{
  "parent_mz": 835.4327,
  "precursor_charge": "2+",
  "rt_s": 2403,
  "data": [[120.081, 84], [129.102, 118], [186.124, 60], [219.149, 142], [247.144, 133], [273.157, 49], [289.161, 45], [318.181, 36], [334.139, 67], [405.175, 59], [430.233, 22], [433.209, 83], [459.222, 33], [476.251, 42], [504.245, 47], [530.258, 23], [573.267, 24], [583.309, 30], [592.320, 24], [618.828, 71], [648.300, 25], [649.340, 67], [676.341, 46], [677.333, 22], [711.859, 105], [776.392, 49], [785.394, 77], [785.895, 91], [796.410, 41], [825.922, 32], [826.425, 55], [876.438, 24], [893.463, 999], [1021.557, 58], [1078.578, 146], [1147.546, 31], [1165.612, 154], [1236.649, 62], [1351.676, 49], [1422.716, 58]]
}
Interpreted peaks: b11 1147.55, y1-H2O 129.10, y10-NH3 1078.58, p-H2O++ 826.43, F immonium 120.08
Suggested sequence: PTDFNASDIVSTFKK (possible)

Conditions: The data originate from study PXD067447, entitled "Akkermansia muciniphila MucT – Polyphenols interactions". Sample from Akkermansia muciniphila ATCC BAA-835. Cell pellets lysed by sonication in Tris buffer, proteins reduced, alkylated and trypsin digested; peptides analysed by nanoLC-MS/MS on an nLC1000 with an Orbitrap Exploris 480. The protease used was trypsin. MS instrument: Orbitrap Exploris 480 | fragmentation: HCD.